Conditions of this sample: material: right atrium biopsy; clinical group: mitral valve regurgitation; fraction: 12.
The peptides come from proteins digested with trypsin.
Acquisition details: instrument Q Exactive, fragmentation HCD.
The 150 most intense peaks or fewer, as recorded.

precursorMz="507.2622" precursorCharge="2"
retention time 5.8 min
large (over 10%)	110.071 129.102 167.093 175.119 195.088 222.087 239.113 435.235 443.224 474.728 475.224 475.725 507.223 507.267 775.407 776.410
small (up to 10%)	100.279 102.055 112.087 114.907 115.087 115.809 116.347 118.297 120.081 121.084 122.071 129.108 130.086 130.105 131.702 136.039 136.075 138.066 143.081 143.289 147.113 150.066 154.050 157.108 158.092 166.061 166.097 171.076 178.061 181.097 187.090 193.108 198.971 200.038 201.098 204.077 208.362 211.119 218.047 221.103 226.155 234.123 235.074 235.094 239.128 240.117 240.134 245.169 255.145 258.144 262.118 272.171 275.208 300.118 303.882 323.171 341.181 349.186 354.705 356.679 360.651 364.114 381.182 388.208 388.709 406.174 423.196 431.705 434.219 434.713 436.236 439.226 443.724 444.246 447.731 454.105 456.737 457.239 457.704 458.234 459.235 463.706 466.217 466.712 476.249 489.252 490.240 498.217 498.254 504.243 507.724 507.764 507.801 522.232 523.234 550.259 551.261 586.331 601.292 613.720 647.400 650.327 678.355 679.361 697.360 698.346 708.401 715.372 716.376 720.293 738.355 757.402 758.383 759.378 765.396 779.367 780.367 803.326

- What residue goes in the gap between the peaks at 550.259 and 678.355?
  A gap of 128.096 fits lysine (K), residue mass 128.095.

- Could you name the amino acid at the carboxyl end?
  Residue: arginine (R).

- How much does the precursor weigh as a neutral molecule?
  Taking the proton mass 1.00728 off the m/z and then multiplying by 2 gives 1012.510 Da.

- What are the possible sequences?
  THPKDYPR (confidence 99%)

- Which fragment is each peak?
  y1 175.119; y2 272.171; y3 435.235; y4 550.259; y5 678.355; y6 775.407; y6^2+ 388.208; y7^2+ 456.737; b2 239.113; y1-H2O 157.108; y1-NH3 158.092; y2-NH3 255.145; y6-H2O 757.402; y6-NH3 758.383; y7-H2O^2+ 447.731; b2-H2O 221.103; a2 211.119; p-H2O^2+ 498.254; internal-PK 226.155; internal-PKD 341.181; internal-PKDY 504.243; immonium H 110.071; immonium R-NH3 112.087; immonium Y 136.075; b2 M+1 240.117; y6^2+ M+1 388.709; y3 M+1 436.236; y7^2+ M+1 457.239; y4 M+1 551.261; y5 M+1 679.361; y6 M+1 776.410